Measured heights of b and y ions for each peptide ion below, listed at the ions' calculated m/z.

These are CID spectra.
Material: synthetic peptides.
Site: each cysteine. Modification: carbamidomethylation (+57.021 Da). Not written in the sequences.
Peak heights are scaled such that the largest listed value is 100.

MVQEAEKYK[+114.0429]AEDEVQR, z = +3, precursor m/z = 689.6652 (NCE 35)
846.3952   100.0 = y7
918.9398   75.0 = y14++
854.9105   65.0 = y13++
646.3155   61.0 = y5
790.3892   53.0 = y12++
775.3581   40.0 = y6
754.8706   32.0 = y11++
531.2885   24.0 = y4
544.7702   21.0 = y8++
968.4739   19.0 = y15++
626.3018   18.0 = y9++
359.1747   16.0 = b3
646.8188   16.0 = b10++
488.2173   15.0 = b4
611.3002   15.0 = b9++
979.4553   13.0 = b8
768.8536   12.0 = b12++
231.1162   11.0 = b2
559.2545   11.0 = b5
402.2459   10.0 = y3
303.1775   6.0 = y2
946.9384   6.0 = b15++
711.3401   5.0 = b11++
882.9091   5.0 = b14++
1088.5331   5.0 = y8
816.3920   4.0 = b7
833.3749   4.0 = b13++
1251.5964   3.0 = y9
423.7012   2.0 = y7++
1221.5933   1.0 = b9

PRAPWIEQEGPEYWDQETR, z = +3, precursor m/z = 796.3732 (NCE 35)
834.3741   100.0 = y6
648.2947   65.0 = y5
612.2700   61.0 = y9++
721.4144   60.0 = b6
997.4374   60.0 = y7
1107.5582   59.0 = b9
777.3728   58.0 = b13++
695.8411   51.0 = b12++
640.7808   49.0 = y10++
850.4570   49.0 = b7
1164.5796   46.0 = b10
1056.4766   44.0 = b17++
1223.5327   43.0 = y9
927.9259   42.0 = b15++
1280.5542   41.0 = y10
769.3313   39.0 = y12++
705.3021   30.0 = y11++
554.2827   29.0 = b9++
582.7935   28.0 = b10++
978.5156   28.0 = b8
608.3303   26.0 = b5
533.2678   25.0 = y4
870.4125   19.0 = b14++
1031.9607   17.0 = y16++
631.3198   16.0 = b11++
1067.4792   12.0 = y17++
1409.5968   12.0 = y11
276.1666   11.0 = y2
489.7614   11.0 = b8++
833.8526   11.0 = y13++
1126.4800   10.0 = y8
405.2092   9.0 = y3
425.7321   9.0 = b7++
890.3947   9.0 = y14++
1107.0004   9.0 = b18++
991.9552   8.0 = b16++
325.1983   7.0 = b3
499.2223   7.0 = y7++
983.4343   7.0 = y15++
254.1611   5.0 = b2
1390.6750   5.0 = b12
361.2108   3.0 = b6++
1537.6554   3.0 = y12
304.6688   2.0 = b5++
417.6907   2.0 = y6++
422.2510   2.0 = b4
563.7437   2.0 = y8++
1145.5298   2.0 = y18++
1553.7383   2.0 = b13
324.6510   1.0 = y5++

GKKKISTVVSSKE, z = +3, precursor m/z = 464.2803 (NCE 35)
549.2878   100.0 = y5
421.7766   96.2 = b8++
450.2195   68.4 = y4
622.3903   38.0 = b12++
603.3586   35.4 = y11++
558.3428   24.0 = b11++
363.1874   17.7 = y3
471.3108   16.5 = b9++
372.2423   15.2 = b7++
514.8268   15.2 = b10++
648.3563   12.7 = y6
186.1237   11.4 = b2
539.3112   11.4 = y10++
555.3977   8.9 = b5
842.5458   8.9 = b8
642.4297   7.6 = b6
148.0604   6.3 = y1
275.1476   6.3 = y5++
276.1554   6.3 = y2
321.7185   6.3 = b6++
743.4774   6.3 = b7
442.3136   5.1 = b4
941.6143   3.8 = b9
278.2025   2.5 = b5++
314.2187   2.5 = b3
324.6818   2.5 = y6++
749.4039   2.5 = y7
836.4360   2.5 = y8
225.6134   1.3 = y4++
418.7216   1.3 = y8++

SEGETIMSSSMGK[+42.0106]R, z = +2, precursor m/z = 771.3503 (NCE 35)
925.4230   100.0 = y8
794.3825   68.0 = y7
707.3505   33.0 = y6
620.3185   24.0 = y5
1038.5071   23.0 = y9
748.3182   20.0 = b7
1139.5547   20.0 = y10
402.2459   19.0 = y3
617.2777   17.0 = b6
533.2864   14.0 = y4
663.3130   14.0 = y12++
1140.4547   8.0 = b11
1367.5818   8.0 = b13
403.1460   6.0 = b4
835.3502   6.0 = b8
922.3823   6.0 = b9
504.1936   5.0 = b5
345.2245   4.0 = y2
1009.4142   3.0 = b10
1325.6188   3.0 = y12
274.1034   2.0 = b3
634.8023   2.0 = y11++
727.8344   2.0 = y13++
1197.4762   2.0 = b12
1268.5973   1.0 = y11

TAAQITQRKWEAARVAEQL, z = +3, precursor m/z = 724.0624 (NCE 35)
956.0134   100.0 = b17++
843.4577   93.5 = y14++
999.5476   85.4 = y17++
899.9998   80.6 = y15++
1020.0427   72.6 = b18++
891.4921   67.7 = b16++
964.0291   51.6 = y16++
592.8304   50.0 = b10++
657.3517   30.6 = b11++
715.4097   29.0 = y6
857.4839   27.4 = y8
986.5266   27.4 = y9
692.8702   21.0 = b12++
1172.6058   21.0 = y10
714.3781   19.4 = b7
998.5742   19.4 = b9
806.4393   14.5 = b14++
786.4468   12.9 = y7
650.8541   11.3 = y11++
792.9339   11.3 = y13++
855.9736   11.3 = b15++
372.1878   9.7 = b4
586.3195   9.7 = b6
485.2718   6.5 = b5
244.1292   4.8 = b3
499.7907   4.8 = b9++
260.1605   3.2 = y2
559.3086   3.2 = y5
870.4792   3.2 = b8
1035.0662   3.2 = y18++
728.3888   1.6 = b13++

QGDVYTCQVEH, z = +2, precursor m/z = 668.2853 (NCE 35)
773.3246   100.0 = y6
936.3880   94.0 = y7
1035.4564   15.0 = y8
384.1878   14.0 = y3
518.2318   11.0 = y8++
400.1827   10.0 = b4
301.1143   8.0 = b3
512.2463   8.0 = y4
563.2460   8.0 = b5
468.6976   7.0 = y7++
285.1194   6.0 = y2
1180.4939   6.0 = b10
1150.4834   5.0 = y9
1051.4513   4.0 = b9
336.6421   2.0 = y5++
672.2770   2.0 = y5
824.3243   2.0 = b7
952.3829   2.0 = b8
1207.5048   2.0 = y10
575.7453   1.0 = y9++

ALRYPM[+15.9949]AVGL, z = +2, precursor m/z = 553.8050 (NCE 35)
459.7469   100.0 = b8++
461.7444   70.0 = y8++
922.4815   35.0 = y8
488.2577   31.0 = b9++
504.2929   21.0 = b4
410.2127   16.0 = b7++
918.4866   15.0 = b8
185.1284   12.0 = b2
819.4182   11.0 = b7
518.2864   8.0 = y9++
189.1234   6.0 = y2
341.2296   6.0 = b3
748.3810   6.0 = b6
766.3804   6.0 = y7
288.1918   4.0 = y3
603.3171   4.0 = y6
975.5081   3.0 = b9
359.2289   2.0 = y4
506.2643   1.0 = y5
601.3456   1.0 = b5